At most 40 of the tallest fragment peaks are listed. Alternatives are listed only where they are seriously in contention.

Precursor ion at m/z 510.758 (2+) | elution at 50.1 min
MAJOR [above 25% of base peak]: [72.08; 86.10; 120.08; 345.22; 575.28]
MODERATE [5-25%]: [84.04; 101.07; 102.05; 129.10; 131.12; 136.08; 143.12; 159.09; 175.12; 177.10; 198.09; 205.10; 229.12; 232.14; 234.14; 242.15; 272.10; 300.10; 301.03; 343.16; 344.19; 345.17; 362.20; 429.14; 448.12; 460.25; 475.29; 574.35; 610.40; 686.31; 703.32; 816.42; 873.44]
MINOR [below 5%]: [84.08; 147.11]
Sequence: FGLQDDLGR
Posterior probability: 0.99
Chemical formula: C44H69N13O15; Monoisotopic mass: 1019.5036 Da; Intensity explained: 61%; Backbone bonds with an ion: 7 of 8; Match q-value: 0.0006; Taxon: Nitrospira moscoviensis; Observed mass: 1019.501 Da
Ion assignments:
175.12 → y1 +R
232.14 → y2 +G
345.22 → y3 +L
460.25 → y4 +D
575.28 → y5 +D
816.42 → y7 +LQ
873.44 → y8 +G
205.10 → b2 +FG
686.31 → y6-NH3
343.16 → y6-H2O 2+
177.10 → a2
229.12 → internal DL
242.15 → internal LQ
84.04 → immonium Q-NH3
86.10 → immonium L/I
101.07 → immonium Q
120.08 → immonium F

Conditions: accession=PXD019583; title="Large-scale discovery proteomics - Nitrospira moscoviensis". Species: Nitrospira moscoviensis. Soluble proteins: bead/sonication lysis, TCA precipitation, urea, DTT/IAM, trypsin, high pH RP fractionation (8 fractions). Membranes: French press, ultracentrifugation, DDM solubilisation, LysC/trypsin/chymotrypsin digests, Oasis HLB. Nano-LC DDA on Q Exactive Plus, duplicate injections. Sample conditions: run type: fraction series; strain: M-1; genome: NZ_CP011801.1; material: cells; medium: NOB mineral salts medium with nitrite; setting: membrane bioreactor, steady state; extract: soluble protein fraction, high pH reversed-phase fractionated; fraction: high pH fraction 3. Cleaved with trypsin.